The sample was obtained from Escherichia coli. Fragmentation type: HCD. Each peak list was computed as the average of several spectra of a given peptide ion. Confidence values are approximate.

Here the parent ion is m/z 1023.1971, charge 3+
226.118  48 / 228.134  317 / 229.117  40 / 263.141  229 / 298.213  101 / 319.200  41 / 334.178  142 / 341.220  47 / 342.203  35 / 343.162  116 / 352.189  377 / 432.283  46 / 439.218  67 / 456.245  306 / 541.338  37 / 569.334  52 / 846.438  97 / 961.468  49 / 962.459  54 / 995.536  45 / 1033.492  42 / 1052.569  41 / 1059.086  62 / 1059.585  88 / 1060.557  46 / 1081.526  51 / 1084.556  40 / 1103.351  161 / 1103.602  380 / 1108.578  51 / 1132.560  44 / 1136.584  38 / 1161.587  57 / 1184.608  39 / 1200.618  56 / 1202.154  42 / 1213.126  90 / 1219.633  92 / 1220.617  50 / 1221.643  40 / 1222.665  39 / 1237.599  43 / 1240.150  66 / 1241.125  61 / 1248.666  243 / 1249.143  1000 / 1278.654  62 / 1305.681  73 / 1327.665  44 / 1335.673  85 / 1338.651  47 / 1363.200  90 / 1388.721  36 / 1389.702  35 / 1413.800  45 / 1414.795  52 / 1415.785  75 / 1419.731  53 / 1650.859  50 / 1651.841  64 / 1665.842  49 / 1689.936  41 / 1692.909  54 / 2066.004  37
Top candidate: IAIVN[Deamidated]MGSLFQQVAQKTGVSNTLENEFK
How sure: probable
Modified residues: deamidation on N5; Bonds covered: 9 of 27
Peak assignments: 298.213 (b3), 1213.126 (y22 2+), 1278.654 (y23 2+), 1081.526 (y9), 1665.842 (y15), 1338.651 (y12), 1327.665 (y24-NH3 2+), 1237.599 (y11), 1084.556 (y19 2+), 1184.608 (y21 2+), 1136.584 (b22-NH3 2+)